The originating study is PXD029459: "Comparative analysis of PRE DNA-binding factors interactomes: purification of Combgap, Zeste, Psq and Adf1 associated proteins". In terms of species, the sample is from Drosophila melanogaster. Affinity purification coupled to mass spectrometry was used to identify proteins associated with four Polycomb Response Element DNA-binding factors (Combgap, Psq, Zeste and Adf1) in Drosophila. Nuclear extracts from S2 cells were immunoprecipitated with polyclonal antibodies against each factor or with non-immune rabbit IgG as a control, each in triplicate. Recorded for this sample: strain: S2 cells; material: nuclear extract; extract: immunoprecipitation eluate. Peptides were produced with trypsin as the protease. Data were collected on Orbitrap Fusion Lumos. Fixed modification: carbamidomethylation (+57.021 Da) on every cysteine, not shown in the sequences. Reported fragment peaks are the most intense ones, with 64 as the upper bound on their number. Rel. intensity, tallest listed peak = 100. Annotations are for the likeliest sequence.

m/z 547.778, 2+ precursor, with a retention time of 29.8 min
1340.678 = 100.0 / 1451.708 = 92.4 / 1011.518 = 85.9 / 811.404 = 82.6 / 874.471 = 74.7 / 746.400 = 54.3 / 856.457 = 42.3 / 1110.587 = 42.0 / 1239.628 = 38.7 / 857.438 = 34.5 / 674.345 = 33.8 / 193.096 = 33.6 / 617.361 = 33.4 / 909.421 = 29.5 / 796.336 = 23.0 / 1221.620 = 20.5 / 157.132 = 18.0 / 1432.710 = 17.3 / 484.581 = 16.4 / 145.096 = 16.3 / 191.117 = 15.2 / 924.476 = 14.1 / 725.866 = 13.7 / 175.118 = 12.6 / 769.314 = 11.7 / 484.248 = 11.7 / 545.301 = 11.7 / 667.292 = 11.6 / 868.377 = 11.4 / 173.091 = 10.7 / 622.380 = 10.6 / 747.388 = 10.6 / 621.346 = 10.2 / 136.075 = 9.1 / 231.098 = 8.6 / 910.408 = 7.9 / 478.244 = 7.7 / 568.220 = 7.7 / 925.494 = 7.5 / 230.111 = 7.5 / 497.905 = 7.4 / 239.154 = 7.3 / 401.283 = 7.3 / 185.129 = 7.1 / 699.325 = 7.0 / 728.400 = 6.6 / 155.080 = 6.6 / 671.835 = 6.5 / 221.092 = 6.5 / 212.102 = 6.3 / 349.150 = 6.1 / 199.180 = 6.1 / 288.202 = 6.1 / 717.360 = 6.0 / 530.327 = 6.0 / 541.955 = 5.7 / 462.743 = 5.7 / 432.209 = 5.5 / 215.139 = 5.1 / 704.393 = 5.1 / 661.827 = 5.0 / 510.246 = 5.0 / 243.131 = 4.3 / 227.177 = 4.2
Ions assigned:
175.12 y1 +R
288.20 y2 +L
401.28 y3 +I
530.33 y4 +E
617.36 y5 +S
746.40 y6 +E
874.47 y7 +Q
221.09 b2 +GY
349.15 b3 +Q
728.40 y6-H2O
856.46 y7-H2O
857.44 y7-NH3
193.10 a2
136.08 immonium Y
Hits:
1) GYQESEILR: 0.99
Molecular formula: C47H75N13O17
Share of listed intensity explained: 27%
Organism: Drosophila melanogaster
Order not shown by the fragments: G1-Y2
Probable second peptide in the scan: ATQTEVSLHELQER, charge 3, m/z 547.61; its peaks: b2 173.09, y4 545.30, y5 674.35, y6 811.40, y8 1011.52, y9 1110.59, y10 1239.63, y11 1340.68